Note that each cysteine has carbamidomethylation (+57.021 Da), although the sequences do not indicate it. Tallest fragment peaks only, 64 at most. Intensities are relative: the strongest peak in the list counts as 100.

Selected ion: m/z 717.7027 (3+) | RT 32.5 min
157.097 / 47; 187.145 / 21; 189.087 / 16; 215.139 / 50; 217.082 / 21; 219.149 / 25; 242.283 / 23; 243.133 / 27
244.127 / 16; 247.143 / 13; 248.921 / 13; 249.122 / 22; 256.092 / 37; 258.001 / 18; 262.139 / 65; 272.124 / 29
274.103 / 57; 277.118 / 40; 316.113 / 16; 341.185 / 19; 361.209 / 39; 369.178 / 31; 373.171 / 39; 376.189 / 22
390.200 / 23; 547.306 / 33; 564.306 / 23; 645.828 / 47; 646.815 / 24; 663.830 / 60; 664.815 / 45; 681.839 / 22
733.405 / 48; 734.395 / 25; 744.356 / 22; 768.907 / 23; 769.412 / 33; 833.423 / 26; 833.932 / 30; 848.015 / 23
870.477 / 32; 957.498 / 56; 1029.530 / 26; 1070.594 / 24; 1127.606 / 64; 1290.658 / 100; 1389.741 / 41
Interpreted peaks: 1290.66 (y12), 262.14 (y2), 1127.61 (y11), 274.10 (internal-GDT), 957.50 (y9), 215.14 (internal-TL), 733.41 (y7), 645.83 (y12++), 157.10 (b2), 1389.74 (y13), 277.12 (internal-EF), 373.17 (b4), 361.21 (y3), 256.09 (internal-GDT-H2O), 547.31 (y5), 769.41 (y14++ 13C), 870.48 (y8), 833.93 (y15++ 13C), 272.12 (b3), 243.13 (internal-LE), 833.42 (y15++), 219.15 (internal-FV-CO), 1070.59 (y10), 564.31 (y11++), 768.91 (y14++), 390.20 (internal-LEF), 376.19 (internal-EFV), 249.12 (internal-EF-CO), 744.36 (b7-H2O), 217.08 (internal-DT), 187.15 (internal-TL-CO), 189.09 (internal-DT-CO), 244.13 (a3), 247.14 (internal-FV)
Rank 1: VGDTLEFVYGLSHSVSVVDK (confident)
Chemical formula: C97H151N23O32 | Theoretical neutral mass: 2150.0895 Da | Intensity explained: 78% | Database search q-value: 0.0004 | Source protein: Uclacyanin-3 (UCC3, Q96316) | Precursor neutral mass: 2150.086 Da

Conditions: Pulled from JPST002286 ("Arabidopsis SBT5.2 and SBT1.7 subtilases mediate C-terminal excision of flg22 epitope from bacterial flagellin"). Digestion: trypsin. Run on Q Exactive, fragmented with HCD.